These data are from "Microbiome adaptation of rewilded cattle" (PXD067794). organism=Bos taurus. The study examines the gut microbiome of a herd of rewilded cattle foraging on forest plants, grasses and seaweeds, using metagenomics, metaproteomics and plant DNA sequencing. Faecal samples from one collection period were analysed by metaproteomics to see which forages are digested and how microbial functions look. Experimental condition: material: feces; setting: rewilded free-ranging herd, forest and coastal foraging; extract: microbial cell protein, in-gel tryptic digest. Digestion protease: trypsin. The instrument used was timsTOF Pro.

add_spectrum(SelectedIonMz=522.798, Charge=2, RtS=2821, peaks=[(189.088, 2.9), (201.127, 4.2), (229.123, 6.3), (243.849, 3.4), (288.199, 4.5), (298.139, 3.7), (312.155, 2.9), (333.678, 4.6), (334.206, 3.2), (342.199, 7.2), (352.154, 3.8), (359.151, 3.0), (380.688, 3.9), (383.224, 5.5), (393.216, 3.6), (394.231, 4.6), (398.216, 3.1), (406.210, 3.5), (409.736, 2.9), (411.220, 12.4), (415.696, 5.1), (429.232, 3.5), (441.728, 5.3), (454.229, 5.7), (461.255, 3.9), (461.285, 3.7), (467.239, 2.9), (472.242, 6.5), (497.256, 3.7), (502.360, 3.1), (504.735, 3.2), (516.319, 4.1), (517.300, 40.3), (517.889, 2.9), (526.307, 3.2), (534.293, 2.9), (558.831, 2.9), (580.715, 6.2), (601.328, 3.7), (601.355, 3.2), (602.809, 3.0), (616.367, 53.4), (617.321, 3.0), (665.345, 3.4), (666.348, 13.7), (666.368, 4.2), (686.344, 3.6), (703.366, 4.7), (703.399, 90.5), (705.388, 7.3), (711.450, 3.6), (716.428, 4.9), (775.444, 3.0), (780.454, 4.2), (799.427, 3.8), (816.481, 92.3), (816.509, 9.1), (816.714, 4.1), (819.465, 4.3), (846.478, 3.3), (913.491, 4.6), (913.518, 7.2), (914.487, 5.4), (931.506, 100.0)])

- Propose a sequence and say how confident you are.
  IDLSVGDVVK
Chance of being right: 0.99
Other candidates: -

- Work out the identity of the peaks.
  201.127 a2 | 229.123 b2 | 342.199 b3 | 411.220 b4-H2O | 429.232 b4 | 517.300 y5 | 616.367 y6 | 703.399 y7 | 799.427 b8 | 816.481 y8 | 913.491 y9-H2O | 914.487 y9-NH3 | 931.506 y9

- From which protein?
  Fermitin family homolog 3 (FERMT3, Q32LP0), residues 579 to 588.

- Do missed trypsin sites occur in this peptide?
  None present.